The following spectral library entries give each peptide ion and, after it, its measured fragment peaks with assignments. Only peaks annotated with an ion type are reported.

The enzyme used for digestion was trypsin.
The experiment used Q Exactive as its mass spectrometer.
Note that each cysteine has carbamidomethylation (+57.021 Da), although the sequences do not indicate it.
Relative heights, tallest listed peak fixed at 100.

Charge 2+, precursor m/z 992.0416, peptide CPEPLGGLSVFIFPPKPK
    (566.3663,100) y5
    (387.1332,81) b3
    (323.2083,44) internal PPK
    (1596.9595,30) y15
    (258.0911,24) b2
    (244.1660,19) y2
    (1159.6876,17) y10
    (226.1553,17) y2-H2O
    (1386.8174,17) y13
    (713.4358,17) y6
    (438.2721,9) internal PLGGL
    (230.0955,9) a2
    (798.9846,8) y15(2+)
    (129.1019,7) y1-H2O
    (258.1451,6) internal GLS
    (147.1125,6) y1
    (469.3147,6) y4
    (133.0431,6) a1
    (120.0807,6) F immonium
Confidence: near certain

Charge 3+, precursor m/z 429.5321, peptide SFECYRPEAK
    (207.1129,100) a2
    (120.0809,44) F immonium
    (129.1023,26) y1-H2O
    (218.1499,22) y2
    (130.0864,19) y1-NH3
    (147.1129,18) y1
    (517.7396,17) y8-H2O(2+)
    (526.7450,14) y8(2+)
    (133.0432,12) C(cam) immonium
    (763.4076,12) y6
    (462.2241,10) y7(2+)
    (444.2444,9) y4
    (923.4379,9) y7
    (235.1081,7) b2
    (136.0759,7) Y immonium
    (600.3476,5) y5
    (200.1391,5) y2-H2O
    (600.2805,4) y9(2+)
    (546.2679,3) internal YRPE
    (298.1398,3) internal PEA
    (480.2029,3) internal CYR
    (609.2458,2) internal ECYR
    (201.1228,2) y2-NH3
    (426.2355,2) y4-H2O
Confidence: near certain

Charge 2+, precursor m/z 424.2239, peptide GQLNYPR
    (662.3622,100) y5
    (549.2781,65) y4
    (186.0874,64) b2
    (272.1727,48) y2
    (255.1471,46) y2-NH3
    (169.0609,45) b2-NH3
    (175.1191,29) y1
    (435.2350,24) y3
    (532.2515,14) y4-NH3
    (158.0926,11) a2
    (228.1345,9) internal LN
    (418.2082,8) y3-NH3
    (136.0759,7) Y immonium
    (773.3946,6) y6-NH3
    (250.1184,4) internal NY-CO
    (645.3380,3) y5-NH3
    (112.0866,3) R-NH3 immonium
    (323.1709,3) y5-NH3(2+)
    (299.1713,2) b3
    (673.3323,2) b6
    (278.1138,2) internal NY
    (254.1612,2) y2-H2O
    (157.1083,2) y1-H2O
Confidence: near certain

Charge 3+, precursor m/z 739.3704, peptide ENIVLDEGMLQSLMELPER
    (774.3813,100) y6
    (974.4996,77) y8
    (401.2144,75) y3
    (244.0926,56) b2
    (514.2978,52) y4
    (357.1770,45) b3
    (643.3419,43) y5
    (1102.5519,37) y9
    (887.4637,35) y7
    (384.1884,27) y3-NH3
    (438.2354,25) b4-H2O
    (302.0986,24) internal DEG
    (226.0821,23) b2-H2O
    (339.1666,22) b3-H2O
    (175.1189,21) y1
    (456.2461,20) b4
    (1215.6412,15) y10
    (870.4222,14) b8
    (1085.5363,14) y9-NH3
    (1001.4617,11) b9
    (813.3943,10) b7
    (242.1501,9) internal LQ
    (433.1393,9) internal DEGM
    (201.1235,8) internal SL
    (227.1024,6) internal PE
    (112.0869,6) R-NH3 immonium
Confidence: near certain